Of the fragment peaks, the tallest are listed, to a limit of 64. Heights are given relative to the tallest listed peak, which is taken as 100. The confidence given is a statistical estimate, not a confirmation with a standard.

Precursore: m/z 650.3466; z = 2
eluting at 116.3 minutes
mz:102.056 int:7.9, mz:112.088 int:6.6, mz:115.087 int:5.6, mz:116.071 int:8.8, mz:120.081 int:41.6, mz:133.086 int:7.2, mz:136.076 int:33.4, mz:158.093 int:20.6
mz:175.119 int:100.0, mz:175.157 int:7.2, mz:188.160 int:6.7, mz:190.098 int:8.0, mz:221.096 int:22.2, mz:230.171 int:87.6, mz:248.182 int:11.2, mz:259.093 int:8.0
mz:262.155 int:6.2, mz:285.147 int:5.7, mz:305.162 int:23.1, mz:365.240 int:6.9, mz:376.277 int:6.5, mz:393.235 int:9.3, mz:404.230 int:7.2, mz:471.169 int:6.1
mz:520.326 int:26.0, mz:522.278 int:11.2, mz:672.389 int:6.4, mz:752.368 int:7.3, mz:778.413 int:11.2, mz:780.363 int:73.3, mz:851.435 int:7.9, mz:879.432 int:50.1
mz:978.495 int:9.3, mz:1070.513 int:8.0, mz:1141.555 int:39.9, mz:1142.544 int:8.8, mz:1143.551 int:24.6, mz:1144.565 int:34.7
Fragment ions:
y1	175.119
y4	520.326
y6	778.413
b1	393.235
b2	522.278
b4	780.363
b5	879.432
b6	978.495
y1-NH3	158.093
y2-NH3	305.162
y3-NH3	404.230
a1	365.240
a4	752.368
a5	851.435
int. EE	259.093
imm E	102.056
imm R-NH3	112.088
imm F	120.081
imm Y	136.076
tag ion	230.171
Call: [TMT6plex]-YEEEVVFR [very high]
Mods: a TMT 6/10/11-plex tag on the N-terminus | Calculated mass: 1298.6710 Da | Precursor error: +5.9 ppm | Explained intensity: 71% | Backbone bonds with an ion: 6 of 7 | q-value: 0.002 | Protein: Keratin, type II cuticular Hb4 (Krt84, Q99M73) | Location: 261-268 | Taxon: Mus musculus | Precursor neutral mass: 1298.679 Da | Order not fixed by the main ion series: none

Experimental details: The biological source of the sample is Mus musculus. Experimental condition: material: pancreatic islets; extract: acyl-RAC palmitoylated protein enrichment. The protease used was trypsin. The experiment used Q Exactive HF as its mass spectrometer.